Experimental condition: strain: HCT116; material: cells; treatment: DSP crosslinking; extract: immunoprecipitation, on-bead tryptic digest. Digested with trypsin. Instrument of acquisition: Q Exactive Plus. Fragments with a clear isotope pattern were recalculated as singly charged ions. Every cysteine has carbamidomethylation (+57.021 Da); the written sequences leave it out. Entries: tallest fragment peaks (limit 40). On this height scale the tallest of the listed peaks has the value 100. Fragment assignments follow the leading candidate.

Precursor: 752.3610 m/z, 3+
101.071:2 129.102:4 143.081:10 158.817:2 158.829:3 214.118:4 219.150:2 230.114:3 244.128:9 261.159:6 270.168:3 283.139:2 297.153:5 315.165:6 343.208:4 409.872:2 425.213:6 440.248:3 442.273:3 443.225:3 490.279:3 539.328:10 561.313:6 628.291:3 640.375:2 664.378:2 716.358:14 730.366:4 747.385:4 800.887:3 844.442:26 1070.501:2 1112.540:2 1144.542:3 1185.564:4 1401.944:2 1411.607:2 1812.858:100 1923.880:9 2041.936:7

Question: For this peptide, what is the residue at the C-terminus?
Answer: The residue is arginine (R).

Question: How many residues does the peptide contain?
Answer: 21 amino acid residues.

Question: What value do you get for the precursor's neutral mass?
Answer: Computed: 2254.061 Da. Method: (m/z − 1.00728) × 3.

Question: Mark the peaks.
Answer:
101.071	imm(Q)
143.081	b(2)
214.118	b(3)
230.114	int(TQ)
244.128	int(KD)
297.153	b(4)-H2O
315.165	b(4)
343.208	y(3)
425.213	b(5)-H2O
443.225	b(5)
490.279	y(4)
561.313	y(5)
628.291	int(PDAKDT)
730.366	y(6)-NH3
747.385	y(6)
800.887	y(14)++
844.442	y(7)
1070.501	b(11)
1185.564	y(10)
1812.858	y(16)
1923.880	y(17)-NH3
2041.936	y(18)

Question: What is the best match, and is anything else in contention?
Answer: AAATQPDAKDTPDEPWAFPAR
Confidence: 99%

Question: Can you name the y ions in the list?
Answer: y3, y4, y5, y6, y7, y10, y14, y16 and y18.

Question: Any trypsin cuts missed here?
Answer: 1 missed, following K9.